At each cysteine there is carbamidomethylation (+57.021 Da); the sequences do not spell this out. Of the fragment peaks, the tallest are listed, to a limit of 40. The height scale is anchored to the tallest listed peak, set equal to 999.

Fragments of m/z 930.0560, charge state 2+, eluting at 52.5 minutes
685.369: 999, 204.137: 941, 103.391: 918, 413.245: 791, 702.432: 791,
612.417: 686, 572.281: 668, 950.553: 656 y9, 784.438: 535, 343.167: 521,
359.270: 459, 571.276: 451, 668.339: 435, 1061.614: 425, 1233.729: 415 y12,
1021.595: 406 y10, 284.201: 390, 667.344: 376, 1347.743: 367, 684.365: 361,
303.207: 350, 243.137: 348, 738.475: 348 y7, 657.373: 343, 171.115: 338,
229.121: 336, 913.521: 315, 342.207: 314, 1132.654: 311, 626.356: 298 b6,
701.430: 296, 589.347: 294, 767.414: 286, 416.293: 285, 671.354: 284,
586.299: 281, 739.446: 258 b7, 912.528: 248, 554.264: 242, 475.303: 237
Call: ANLDLVLVAPN(+0.98)AKPPVAR, probability 70%
Observed mass: 1858.097 Da

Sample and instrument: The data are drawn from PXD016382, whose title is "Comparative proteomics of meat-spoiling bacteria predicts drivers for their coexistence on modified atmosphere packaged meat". Recorded for this sample: material: bacterial cells; medium: meat simulation medium; time: exponential growth phase. The digestion used trypsin. Spectra were acquired by HCD fragmentation; the instrument was Q Exactive HF-X.